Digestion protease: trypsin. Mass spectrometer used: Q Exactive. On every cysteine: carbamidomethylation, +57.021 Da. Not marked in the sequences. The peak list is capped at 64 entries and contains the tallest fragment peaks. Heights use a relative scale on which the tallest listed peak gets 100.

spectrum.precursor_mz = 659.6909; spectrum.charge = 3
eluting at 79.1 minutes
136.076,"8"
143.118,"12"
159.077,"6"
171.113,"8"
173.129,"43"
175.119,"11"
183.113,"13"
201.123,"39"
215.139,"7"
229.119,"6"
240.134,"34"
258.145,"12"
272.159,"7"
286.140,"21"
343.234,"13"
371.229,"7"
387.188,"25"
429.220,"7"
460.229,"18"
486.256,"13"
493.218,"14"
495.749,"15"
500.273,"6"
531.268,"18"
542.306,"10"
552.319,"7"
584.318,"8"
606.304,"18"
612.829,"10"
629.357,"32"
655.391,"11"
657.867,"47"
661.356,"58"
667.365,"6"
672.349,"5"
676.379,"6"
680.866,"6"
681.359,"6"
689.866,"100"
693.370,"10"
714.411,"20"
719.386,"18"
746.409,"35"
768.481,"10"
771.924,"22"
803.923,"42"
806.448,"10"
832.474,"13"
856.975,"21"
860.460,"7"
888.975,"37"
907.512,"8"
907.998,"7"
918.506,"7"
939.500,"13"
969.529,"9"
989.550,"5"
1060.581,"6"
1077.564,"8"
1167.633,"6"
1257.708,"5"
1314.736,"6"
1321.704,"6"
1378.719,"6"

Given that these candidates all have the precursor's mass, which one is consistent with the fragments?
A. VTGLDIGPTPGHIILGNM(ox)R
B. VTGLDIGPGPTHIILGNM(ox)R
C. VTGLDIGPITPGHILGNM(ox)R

Best fit: B
b and y ions matched to peaks: 20 for A, 22 for B and 18 for C.

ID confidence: very strong
Marked peaks: y1 = 175.119, y4 = 493.218, y5 = 606.304, y6 = 719.386, y7 = 832.474, y8 = 969.529, y10 = 1167.633, y10^2+ = 584.318, y11^2+ = 612.829, y12 = 1321.704, y12^2+ = 661.356, y13 = 1378.719, y13^2+ = 689.866, y14^2+ = 746.409, y15^2+ = 803.923, y16^2+ = 860.460, y17^2+ = 888.975, y18^2+ = 939.500, b2 = 201.123, b3 = 258.145, b4 = 371.229, b5 = 486.256, y4-64 = 429.220, y5-64 = 542.306, y6-64 = 655.391, y10-64^2+ = 552.319, y12-64 = 1257.708, y12-64^2+ = 629.357, y13-64 = 1314.736, y13-64^2+ = 657.867, y13-18^2+ = 680.866, y13-17^2+ = 681.359, y14-64^2+ = 714.411, y15-64^2+ = 771.924, y17-64^2+ = 856.975, b2-18 = 183.113, b3-18 = 240.134, a2 = 173.129, a4 = 343.234, int. GL-28 = 143.118, int. TG = 159.077, int. GL = 171.113, int. LD = 229.119, int. TGL = 272.159, int. GLD = 286.140, int. TGLD = 387.188